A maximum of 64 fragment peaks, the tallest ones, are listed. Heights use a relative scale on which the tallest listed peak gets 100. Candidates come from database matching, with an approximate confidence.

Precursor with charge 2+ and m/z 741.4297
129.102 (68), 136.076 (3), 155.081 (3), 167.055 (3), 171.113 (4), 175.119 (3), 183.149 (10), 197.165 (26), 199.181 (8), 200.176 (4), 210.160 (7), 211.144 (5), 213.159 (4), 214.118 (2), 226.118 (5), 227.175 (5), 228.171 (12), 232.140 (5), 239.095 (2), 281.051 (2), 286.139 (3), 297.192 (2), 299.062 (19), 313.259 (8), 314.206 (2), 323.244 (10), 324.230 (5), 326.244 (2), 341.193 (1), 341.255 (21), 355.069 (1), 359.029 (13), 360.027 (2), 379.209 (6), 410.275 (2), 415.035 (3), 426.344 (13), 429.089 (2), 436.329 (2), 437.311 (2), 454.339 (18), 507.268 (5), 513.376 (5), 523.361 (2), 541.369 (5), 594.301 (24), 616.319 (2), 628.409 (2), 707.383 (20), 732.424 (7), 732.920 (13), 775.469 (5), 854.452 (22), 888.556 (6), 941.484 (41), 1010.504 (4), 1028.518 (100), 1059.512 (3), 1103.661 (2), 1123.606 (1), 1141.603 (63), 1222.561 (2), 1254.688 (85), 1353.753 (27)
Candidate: KVLLSSFLSQFGR
Estimated confidence: 99%
Other candidates: none
Explained intensity: 76% | Protein match: RNA 5'-monophosphate methyltransferase (BCDIN3D, Q7Z5W3) | Protein positions: 143-155 | Taxon: Homo sapiens
Fragment annotation: 175.119: y1, 199.181: int(LL-CO), 200.176: a2, 210.160: b2-H2O, 211.144: b2-NH3, 213.159: int(VL), 227.175: int(LL), 228.171: b2, 232.140: y2, 313.259: a3, 314.206: int(LLS), 323.244: b3-H2O, 324.230: b3-NH3, 326.244: int(VLL), 341.255: b3, 379.209: y3, 426.344: a4, 436.329: b4-H2O, 437.311: b4-NH3, 454.339: b4, 507.268: y4, 513.376: a5, 523.361: b5-H2O, 541.369: b5, 594.301: y5, 628.409: b6, 707.383: y6, 732.424: prec-H2O^2, 732.920: prec-NH3^2, 775.469: b7, 854.452: y7, 888.556: b8, 941.484: y8, 1010.504: y9-H2O, 1028.518: y9, 1141.603: y10, 1254.688: y11, 1353.753: y12

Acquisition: Sample species: Homo sapiens. Digestion: trypsin. Which fragmentation method? HCD.